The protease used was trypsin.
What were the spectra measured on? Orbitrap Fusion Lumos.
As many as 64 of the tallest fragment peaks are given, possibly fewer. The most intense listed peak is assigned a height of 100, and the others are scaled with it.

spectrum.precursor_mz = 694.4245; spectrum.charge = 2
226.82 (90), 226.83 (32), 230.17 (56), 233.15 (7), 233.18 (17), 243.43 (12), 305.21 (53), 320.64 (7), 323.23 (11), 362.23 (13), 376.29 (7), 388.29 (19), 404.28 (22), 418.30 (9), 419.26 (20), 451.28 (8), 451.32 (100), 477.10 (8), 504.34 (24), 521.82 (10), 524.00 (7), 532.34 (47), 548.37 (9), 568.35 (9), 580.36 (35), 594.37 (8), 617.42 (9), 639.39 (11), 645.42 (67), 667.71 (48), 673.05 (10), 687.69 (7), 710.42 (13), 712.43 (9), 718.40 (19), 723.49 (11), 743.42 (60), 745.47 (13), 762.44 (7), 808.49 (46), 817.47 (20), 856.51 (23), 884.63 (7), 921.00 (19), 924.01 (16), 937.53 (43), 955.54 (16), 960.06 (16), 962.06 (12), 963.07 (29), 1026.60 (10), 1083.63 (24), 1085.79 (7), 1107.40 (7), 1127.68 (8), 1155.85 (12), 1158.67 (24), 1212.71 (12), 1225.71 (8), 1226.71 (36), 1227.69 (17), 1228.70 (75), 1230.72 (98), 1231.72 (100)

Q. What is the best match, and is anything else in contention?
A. {"[TMTpro]-GGLLYEK[TMTpro]": "99%"}

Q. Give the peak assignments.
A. y1 +K[TMTpro] (451.32); y2 +E (580.36); y3 +Y (743.42); y4 +L (856.51); y6 +GL (1026.60); b1 +[TMTpro]-G (362.23); b2 +G (419.26); b3 +L (532.34); b4 +L (645.42); b5 +Y (808.49); b6 +E (937.53); a3 (504.34); cleaved tag (305.21)

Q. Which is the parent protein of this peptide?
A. DNA recombination protein rmuC (Bd0545, Q6MQC9), residues 346 to 352.

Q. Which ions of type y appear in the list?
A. y1, y2, y3, y4 and y6.

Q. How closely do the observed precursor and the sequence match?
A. The m/z calculates to 694.4257, so the error is -1.7 ppm.